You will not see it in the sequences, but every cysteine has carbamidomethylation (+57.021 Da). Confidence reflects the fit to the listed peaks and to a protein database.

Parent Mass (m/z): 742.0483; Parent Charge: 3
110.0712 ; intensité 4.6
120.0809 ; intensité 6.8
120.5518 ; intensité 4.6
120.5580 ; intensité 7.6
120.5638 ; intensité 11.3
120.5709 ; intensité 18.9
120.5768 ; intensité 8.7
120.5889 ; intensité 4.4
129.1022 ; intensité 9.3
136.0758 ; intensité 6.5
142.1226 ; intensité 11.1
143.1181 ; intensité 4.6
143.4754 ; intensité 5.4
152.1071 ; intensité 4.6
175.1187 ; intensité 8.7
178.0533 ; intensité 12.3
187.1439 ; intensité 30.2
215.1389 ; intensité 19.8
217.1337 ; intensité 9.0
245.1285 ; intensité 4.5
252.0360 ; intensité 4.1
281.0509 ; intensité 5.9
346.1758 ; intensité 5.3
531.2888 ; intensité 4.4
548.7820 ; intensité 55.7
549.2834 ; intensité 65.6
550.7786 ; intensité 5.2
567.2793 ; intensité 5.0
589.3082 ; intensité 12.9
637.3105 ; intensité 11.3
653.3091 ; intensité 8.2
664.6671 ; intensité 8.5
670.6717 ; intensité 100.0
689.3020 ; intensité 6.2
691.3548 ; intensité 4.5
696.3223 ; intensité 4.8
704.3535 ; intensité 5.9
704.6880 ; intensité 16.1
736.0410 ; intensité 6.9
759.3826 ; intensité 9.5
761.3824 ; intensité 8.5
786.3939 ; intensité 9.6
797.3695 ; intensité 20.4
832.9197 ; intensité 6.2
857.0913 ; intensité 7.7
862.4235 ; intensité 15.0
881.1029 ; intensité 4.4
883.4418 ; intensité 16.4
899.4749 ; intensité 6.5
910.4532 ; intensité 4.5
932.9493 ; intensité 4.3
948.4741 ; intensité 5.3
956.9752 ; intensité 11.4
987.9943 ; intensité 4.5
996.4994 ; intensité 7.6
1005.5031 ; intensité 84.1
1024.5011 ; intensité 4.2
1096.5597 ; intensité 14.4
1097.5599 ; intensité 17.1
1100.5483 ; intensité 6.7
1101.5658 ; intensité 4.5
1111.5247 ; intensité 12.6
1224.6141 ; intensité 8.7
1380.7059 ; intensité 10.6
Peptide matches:
1. ITPFTFHGVISNITEM[+31.9898]KEK, strong
Modifications: dioxidation on M16 | Formula: C100H158N24O31S | Precursor error: -0.7 ppm | Intensity explained: 47% | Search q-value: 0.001 | Organism: Caenorhabditis elegans | Precursor neutral mass: 2223.123 Da | Residues the ladder does not order: G8-V9, M16-K19
Identified fragments: 110.0712 = imm. H | 120.0809 = imm. F | 129.1022 = y1-H2O | 187.1439 = a2 | 215.1389 = b2 | 346.1758 = internal TPF | 567.2793 = y4 | 670.6717 = y17^3 | 696.3223 = y5 | 704.3535 = y18^3 | 736.0410 = precursor-H2O^3 | 759.3826 = y13^2 | 797.3695 = y6 | 832.9197 = y14^2 | 883.4418 = y15^2 | 910.4532 = y7 | 956.9752 = y16^2 | 996.4994 = y17-H2O^2 | 1005.5031 = y17^2 | 1024.5011 = y8 | 1111.5247 = y9 | 1224.6141 = y10 | 1380.7059 = y12

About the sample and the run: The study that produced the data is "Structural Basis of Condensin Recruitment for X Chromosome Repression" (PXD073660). The sample comes from Caenorhabditis elegans. Cleaved with trypsin. The instrument in this experiment was Orbitrap Ascend.